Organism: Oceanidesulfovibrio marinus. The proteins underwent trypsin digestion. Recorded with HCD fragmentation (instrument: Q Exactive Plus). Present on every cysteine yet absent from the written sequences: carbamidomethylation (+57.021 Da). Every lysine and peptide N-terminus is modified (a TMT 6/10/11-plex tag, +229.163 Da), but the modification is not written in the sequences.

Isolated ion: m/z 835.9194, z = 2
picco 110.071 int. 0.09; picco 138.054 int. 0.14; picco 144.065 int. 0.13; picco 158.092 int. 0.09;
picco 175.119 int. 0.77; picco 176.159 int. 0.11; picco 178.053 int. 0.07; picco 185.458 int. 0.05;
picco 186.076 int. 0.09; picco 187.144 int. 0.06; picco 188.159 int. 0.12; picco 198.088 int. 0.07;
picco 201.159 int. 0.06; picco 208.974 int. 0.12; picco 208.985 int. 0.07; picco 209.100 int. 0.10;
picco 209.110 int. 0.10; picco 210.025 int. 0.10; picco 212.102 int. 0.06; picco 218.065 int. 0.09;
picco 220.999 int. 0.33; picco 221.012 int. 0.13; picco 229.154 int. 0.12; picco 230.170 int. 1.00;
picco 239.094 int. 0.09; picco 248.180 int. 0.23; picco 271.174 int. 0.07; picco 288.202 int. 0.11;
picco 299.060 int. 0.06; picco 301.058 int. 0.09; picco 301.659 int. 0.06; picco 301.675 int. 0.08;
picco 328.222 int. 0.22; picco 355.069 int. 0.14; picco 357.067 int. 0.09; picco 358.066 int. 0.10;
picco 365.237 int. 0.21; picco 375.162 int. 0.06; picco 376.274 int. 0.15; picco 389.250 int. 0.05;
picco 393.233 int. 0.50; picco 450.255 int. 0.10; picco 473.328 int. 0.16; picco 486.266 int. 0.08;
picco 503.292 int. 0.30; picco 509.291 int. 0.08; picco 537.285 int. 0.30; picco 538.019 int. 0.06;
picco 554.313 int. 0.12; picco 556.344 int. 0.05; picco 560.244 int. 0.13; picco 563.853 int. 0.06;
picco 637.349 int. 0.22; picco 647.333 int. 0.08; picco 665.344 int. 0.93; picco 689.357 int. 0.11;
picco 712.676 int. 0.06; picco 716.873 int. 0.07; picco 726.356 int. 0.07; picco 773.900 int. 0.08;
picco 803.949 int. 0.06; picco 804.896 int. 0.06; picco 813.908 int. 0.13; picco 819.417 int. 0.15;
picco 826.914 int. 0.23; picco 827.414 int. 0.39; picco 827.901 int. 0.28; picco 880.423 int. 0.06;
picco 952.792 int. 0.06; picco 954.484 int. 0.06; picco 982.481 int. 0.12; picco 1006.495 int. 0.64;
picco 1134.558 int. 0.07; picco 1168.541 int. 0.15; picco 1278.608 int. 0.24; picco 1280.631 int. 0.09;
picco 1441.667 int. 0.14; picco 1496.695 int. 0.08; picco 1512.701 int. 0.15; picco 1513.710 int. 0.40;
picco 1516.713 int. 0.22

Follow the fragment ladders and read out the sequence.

Precursor m/z 835.9194, charge 2+, neutral mass 1669.824 Da.

Beginning at water plus a proton (19.018), read the y ions from the C-terminus:
y1 175.119: +156.101 = R
y2 288.202: +113.083 = L/I
y3 389.250: +101.048 = T
y4 503.292: +114.042 = N
y(n) 689.357: +186.065 = a mass that would fit W, or A + D, or E + G
y(n) 1006.495: +317.138 = a mass that would fit M + W
y(n) 1134.558: +128.063 = Q
y(n) 1278.608: +144.050 = a mass that would fit G + S
Last y -> MH+ (whole peptide): 392.22 = Y with the terminal +229.16

b series, read from the N-terminus, starting from a proton (1.007):
b1 393.233: +392.226 = Y with the terminal +229.16
b2 450.255: +57.022 = G
b3 537.285: +87.030 = S
b4 665.344: +128.059 = Q
b6 819.417: +154.073 = a mass that would fit G + P
b7 982.481: +163.064 = Y
b(n) 1168.541: +186.060 = a mass that would fit W, or A + D, or E + G

From these steps alone: YGSQ[154.073 Da]Y[186.060 Da]NTLR. I and L are not distinguished.

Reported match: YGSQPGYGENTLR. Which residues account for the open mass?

154.073: PG, 154.074 by calculation
186.060: GE, 186.064 by calculation
Total: 1669.826 Da calculated, 1669.824 Da from the precursor.

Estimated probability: 0.99
Peak labels:
* 175.119 = y(1)
* 288.202 = y(2)
* 389.250 = y(3)
* 503.292 = y(4)
* 689.357 = y(6)
* 1006.495 = y(9)
* 1134.558 = y(10)
* 1278.608 = y(12)
* 393.233 = b(1)
* 450.255 = b(2)
* 537.285 = b(3)
* 665.344 = b(4)
* 819.417 = b(6)
* 982.481 = b(7)
* 1168.541 = b(9)
* 158.092 = y(1)-NH3
* 271.174 = y(2)-NH3
* 486.266 = y(4)-NH3
* 647.333 = b(4)-H2O
* 365.237 = a(1)
* 509.291 = a(3)
* 637.349 = a(4)
* 954.484 = a(7)
* 826.914 = p-H2O^2
* 827.414 = p-NH3^2
* 230.170 = whole tag